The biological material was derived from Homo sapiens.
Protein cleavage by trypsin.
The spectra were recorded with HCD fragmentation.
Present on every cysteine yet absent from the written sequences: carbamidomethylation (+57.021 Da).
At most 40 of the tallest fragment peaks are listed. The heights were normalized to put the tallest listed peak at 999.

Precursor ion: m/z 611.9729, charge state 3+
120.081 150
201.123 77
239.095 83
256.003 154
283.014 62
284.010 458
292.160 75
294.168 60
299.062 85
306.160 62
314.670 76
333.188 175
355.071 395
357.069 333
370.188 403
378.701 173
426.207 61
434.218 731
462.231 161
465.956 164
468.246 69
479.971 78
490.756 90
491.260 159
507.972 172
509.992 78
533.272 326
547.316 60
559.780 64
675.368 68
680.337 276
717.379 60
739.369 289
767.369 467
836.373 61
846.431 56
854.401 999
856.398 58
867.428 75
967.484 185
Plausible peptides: {"RHM[+15.9949]GLQQLSSFAETGR": 0.99}
Calculated monoisotopic mass: 1832.8952 Da
Precursor mass error: +0.9 ppm
Explained intensity: 60%
Bond coverage: 10 of 15
From protein: Chaperonin-containing T-complex member BBS12 (BBS12, Q6ZW61)
Position in protein: 12-27
Organism: Homo sapiens
Order not shown by the fragments: R1-H2, M3-L5, T14-R16
Fragment matches: 120.081: imm(F), 201.123: int LS, 294.168: b2, 306.160: b5^2+, 333.188: y3, 370.188: b6^2+, 434.218: b7^2+, 462.231: y4, 490.756: b8^2+, 533.272: y5, 675.368: b6-CH4SO, 680.337: y6, 739.369: b6, 767.369: y7, 854.401: y8, 867.428: b7, 967.484: y9